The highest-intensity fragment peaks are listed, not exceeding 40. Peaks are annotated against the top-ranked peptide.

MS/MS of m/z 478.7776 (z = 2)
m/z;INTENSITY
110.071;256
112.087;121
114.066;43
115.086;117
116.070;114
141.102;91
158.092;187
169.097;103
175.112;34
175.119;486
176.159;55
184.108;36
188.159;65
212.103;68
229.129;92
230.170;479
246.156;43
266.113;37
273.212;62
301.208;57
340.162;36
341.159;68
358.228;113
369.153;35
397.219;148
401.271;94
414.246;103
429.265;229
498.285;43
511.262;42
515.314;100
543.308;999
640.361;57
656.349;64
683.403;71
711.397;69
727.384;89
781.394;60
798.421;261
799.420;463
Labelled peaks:
m/z 112.087: R-NH3 immonium
m/z 141.102: internal-PA-CO
m/z 158.092: y1-NH3
m/z 169.097: internal-PA
m/z 175.119: y1
m/z 184.108: internal-NP-CO
m/z 212.103: internal-NP
m/z 229.129: y2-NH3
m/z 230.170: cleaved tag
m/z 246.156: y2
m/z 273.212: a1
m/z 301.208: b1
m/z 340.162: internal-GANP
m/z 358.228: b2
m/z 397.219: y4-NH3
m/z 401.271: a3
m/z 414.246: y4
m/z 429.265: b3
m/z 511.262: y5-NH3
m/z 515.314: a4
m/z 543.308: b4
m/z 640.361: b5
m/z 656.349: y7
m/z 683.403: a6
m/z 711.397: b6
Candidates, best first:
* [TMT6plex]-AGANPAAR, probability 0.99
Mods: a TMT 6/10/11-plex tag on the N-terminus | Chemical formula: C37[13C]4H70N13[15N]O12 | Monoisotopic mass: 955.5402 Da | Explained intensity: 69% | Bond coverage: 7 of 7 | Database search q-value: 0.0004 | Order not shown by the fragments: none

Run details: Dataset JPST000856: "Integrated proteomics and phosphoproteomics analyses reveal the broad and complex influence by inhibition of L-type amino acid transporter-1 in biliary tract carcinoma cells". Sample: Homo sapiens. Proteolysis: trypsin. Instrument used: Q Exactive.